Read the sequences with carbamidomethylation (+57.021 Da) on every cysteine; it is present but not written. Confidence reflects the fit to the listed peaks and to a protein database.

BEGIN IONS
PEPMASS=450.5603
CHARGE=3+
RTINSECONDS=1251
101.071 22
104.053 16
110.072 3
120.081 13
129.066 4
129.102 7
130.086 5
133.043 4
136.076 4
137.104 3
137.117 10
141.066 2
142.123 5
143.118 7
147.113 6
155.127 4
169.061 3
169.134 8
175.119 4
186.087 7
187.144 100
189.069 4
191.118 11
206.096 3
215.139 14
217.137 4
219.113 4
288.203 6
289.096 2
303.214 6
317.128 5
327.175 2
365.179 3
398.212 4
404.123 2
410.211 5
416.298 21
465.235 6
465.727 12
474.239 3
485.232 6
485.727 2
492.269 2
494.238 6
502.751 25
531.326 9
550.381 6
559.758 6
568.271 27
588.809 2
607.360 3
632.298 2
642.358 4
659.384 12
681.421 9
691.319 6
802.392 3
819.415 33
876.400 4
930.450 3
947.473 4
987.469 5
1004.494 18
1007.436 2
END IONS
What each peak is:
101.07 imm. Q
104.05 imm. M
129.10 y1-H2O
130.09 y1-NH3
133.04 imm. C(cam)
147.11 y1
186.09 internal-GQ
187.14 a2
189.07 internal-MG
215.14 b2
289.10 internal-QC
303.21 y2
317.13 internal-MGQ
404.12 internal-CQD
410.21 y6++
416.30 y3
465.24 y7-H2O++
465.73 y7-NH3++
474.24 y7++
494.24 y8-NH3++
502.75 y8++
531.33 y4
559.76 y9-NH3++
568.27 y9++
642.36 y5-NH3
659.38 y5
802.39 y6-NH3
819.42 y6
930.45 y7-NH3
947.47 y7
987.47 y8-NH3
1004.49 y8
Likeliest peptide: TLMGQCQDLRK [0.99]
Formula: C54H96N18O18S2 | Bonds covered: 9 of 10 | Protein: Rho guanine nucleotide exchange factor 6 (ARHGEF6, Q15052) | Protein positions: 413-423 | Species: Homo sapiens | Order not fixed by the main ion series: T1-L2

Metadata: The biological material was derived from Homo sapiens. The sample: strain: HEK293; material: cells; extract: total proteome; method: SILAC labelling; fraction: 04. The digestion used trypsin. Fragmentation was done with HCD.